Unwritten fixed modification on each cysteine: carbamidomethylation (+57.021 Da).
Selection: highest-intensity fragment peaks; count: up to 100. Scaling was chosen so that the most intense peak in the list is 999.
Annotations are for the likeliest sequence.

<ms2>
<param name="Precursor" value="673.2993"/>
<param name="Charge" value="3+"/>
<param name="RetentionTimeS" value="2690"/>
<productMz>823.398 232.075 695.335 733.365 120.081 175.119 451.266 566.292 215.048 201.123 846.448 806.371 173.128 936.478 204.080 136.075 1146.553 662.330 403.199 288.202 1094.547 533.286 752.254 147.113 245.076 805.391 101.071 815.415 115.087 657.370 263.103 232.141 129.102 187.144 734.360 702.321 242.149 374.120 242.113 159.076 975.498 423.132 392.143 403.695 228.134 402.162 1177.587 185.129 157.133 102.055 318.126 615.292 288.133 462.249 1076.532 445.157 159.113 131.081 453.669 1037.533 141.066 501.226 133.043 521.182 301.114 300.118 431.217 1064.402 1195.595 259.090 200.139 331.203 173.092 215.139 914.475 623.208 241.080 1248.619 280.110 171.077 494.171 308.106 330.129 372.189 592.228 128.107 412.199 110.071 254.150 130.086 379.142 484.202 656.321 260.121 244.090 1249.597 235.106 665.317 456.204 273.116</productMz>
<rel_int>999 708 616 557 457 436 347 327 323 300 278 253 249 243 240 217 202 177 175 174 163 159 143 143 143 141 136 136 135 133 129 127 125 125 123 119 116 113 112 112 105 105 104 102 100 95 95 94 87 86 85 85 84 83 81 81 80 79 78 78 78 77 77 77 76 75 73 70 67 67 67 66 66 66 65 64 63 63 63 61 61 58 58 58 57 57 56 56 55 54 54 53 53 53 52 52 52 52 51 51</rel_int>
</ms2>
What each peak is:
823.398 → y6
232.075 → b2
695.335 → y5
120.081 → imm. F
175.119 → y1
451.266 → y3
566.292 → y4
806.371 → y6-NH3
936.478 → y7
204.080 → a2
136.075 → imm. Y
403.199 → y6-H2O(2+)
288.202 → y2
1094.547 → y9
752.254 → b6
245.076 → int DE
101.071 → imm. Q
263.103 → int FD
187.144 → int TI-CO
242.149 → int IQ
374.120 → int DEE
159.076 → int TG
423.132 → int CFD
392.143 → int FDE
1177.587 → y10-H2O
102.055 → imm. E
1076.532 → y9-H2O
445.157 → int DEEA
131.081 → int TG-CO
1037.533 → y8
141.066 → int TG-H2O
133.043 → imm. C(cam)
1064.402 → b10-H2O
1195.595 → y10
259.090 → int EE
173.092 → int AT
215.139 → int TI
623.208 → b5
241.080 → int EE-H2O
1248.619 → y11-H2O
280.110 → int CF-CO
494.171 → b4
308.106 → int CF
330.129 → int EEA
412.199 → y6(2+)
379.142 → b3
1249.597 → y11-NH3
235.106 → int FD-CO
Sequences that fit:
* ACFDEEATGTIQEDYLR - 0.99
Molecular formula: C85H128N22O33S
Calculated monoisotopic mass: 2016.8735 Da
Bond coverage: 15 of 16
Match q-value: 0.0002
Measured neutral mass: 2016.876 Da

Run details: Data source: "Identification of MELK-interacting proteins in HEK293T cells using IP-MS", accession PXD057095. The specimen is from Homo sapiens. Sample conditions: strain: HEK293T; material: cell lysate; extract: anti-FLAG immunoprecipitate, 3×FLAG peptide eluate; time: 48 h after transfection. enzyme=trypsin. Fragment spectra were generated by HCD and measured on Q Exactive HF.